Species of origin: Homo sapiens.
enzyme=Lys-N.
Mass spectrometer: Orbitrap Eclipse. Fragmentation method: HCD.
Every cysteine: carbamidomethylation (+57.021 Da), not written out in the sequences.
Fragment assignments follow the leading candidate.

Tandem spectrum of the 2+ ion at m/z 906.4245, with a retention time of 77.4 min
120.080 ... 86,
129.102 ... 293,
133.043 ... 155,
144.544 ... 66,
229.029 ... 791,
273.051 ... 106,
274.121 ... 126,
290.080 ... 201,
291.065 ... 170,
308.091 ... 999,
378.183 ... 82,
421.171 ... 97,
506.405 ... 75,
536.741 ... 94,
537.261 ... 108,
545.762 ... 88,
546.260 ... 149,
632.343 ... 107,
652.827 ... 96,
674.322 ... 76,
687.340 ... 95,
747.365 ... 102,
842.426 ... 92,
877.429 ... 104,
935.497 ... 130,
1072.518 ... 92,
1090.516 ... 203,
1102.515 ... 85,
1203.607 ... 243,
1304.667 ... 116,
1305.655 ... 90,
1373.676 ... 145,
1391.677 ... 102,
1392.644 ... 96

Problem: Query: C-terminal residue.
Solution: Residue: glutamate (E).

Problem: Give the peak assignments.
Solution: y2 = 308.09 | y3 = 421.17 | b5 = 632.34 | b6 = 747.37 | b9 = 1090.52 | b9++ = 545.76 | b10 = 1203.61 | b11++ = 652.83 | b12 = 1391.68 | y2-H2O = 290.08 | b9-H2O = 1072.52 | b12-H2O = 1373.68 | b12-H2O++ = 687.34 | int. IC = 274.12 | imm(F) = 120.08 | imm(C(cam)) = 133.04

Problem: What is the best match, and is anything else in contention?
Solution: KNLFEDQNTLTSICE (99%)

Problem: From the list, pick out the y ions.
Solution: y2 and y3.

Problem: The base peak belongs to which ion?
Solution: The signal at m/z 308.091 is annotated y2: the last 2 residues (CE), charge 1+.

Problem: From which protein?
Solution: Exportin-2 (CSE1L, P55060), residues 331 to 345.

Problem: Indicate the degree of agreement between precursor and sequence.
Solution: The m/z should be 906.4276 in theory, so the error is -3.5 ppm.